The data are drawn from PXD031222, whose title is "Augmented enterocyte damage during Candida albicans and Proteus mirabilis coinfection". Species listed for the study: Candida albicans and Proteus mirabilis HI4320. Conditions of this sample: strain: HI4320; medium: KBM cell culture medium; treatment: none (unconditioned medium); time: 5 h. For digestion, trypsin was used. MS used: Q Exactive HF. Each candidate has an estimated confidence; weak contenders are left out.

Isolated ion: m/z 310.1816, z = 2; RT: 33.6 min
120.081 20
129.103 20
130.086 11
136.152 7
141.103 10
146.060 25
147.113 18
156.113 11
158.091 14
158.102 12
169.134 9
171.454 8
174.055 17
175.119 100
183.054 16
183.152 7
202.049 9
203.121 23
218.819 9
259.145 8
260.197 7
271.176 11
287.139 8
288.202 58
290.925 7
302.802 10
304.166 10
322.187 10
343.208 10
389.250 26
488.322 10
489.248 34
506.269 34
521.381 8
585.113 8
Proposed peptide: not identified